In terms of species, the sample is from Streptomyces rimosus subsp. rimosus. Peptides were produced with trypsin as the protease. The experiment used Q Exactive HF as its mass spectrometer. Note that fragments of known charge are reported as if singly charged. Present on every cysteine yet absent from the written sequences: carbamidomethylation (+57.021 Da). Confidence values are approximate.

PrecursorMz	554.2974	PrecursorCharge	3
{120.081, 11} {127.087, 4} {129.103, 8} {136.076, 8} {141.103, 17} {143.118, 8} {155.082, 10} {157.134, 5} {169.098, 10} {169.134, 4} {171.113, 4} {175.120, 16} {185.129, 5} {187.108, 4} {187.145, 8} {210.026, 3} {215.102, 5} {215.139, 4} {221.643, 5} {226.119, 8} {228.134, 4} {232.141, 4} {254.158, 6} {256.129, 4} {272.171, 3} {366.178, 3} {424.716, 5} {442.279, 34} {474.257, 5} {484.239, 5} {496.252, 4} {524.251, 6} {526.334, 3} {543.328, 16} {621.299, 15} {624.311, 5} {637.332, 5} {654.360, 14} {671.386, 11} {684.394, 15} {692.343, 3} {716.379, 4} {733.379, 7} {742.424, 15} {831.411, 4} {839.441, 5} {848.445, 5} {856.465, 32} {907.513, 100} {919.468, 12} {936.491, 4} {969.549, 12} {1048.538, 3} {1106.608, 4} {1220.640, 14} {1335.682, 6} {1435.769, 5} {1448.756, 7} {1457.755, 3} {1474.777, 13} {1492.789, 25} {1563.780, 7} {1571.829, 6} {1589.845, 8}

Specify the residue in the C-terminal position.
The residue is arginine (R).

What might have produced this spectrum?
1. APGTIDHLNAQTPLGR [99%]

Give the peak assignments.
127.087  int(PG-CO)
141.103  a2
143.118  int(LG-CO)
155.082  int(PG)
169.098  b2
171.113  int(LG)
175.120  y1
187.145  int(TI-CO)
215.139  int(TI)
221.643  y4^2+
226.119  b3
228.134  int(LN)
232.141  y2
256.129  int(PGT)
366.178  int(IDH)
442.279  y4
484.239  int(PGTID)
543.328  y5
621.299  int(PGTIDH)
654.360  y6-NH3
671.386  y6
692.343  b7
742.424  y7
839.441  y8-NH3
856.465  y8
919.468  b9
969.549  y9
1106.608  y10
1435.769  y13
1474.777  y14-H2O
1492.789  y14
1571.829  y15-H2O
1589.845  y15

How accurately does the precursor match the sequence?
The m/z should be 554.2970 in theory, so the error is +0.7 ppm.

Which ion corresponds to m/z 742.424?
m/z 742.424 represents y7, namely the last 7 residues (AQTPLGR), charge 1+.

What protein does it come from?
2,5-dichloro-2,5-cyclohexadiene-1,4-diol dehydrogenase (linC3, A0ABY3Z486), residues 233 to 248.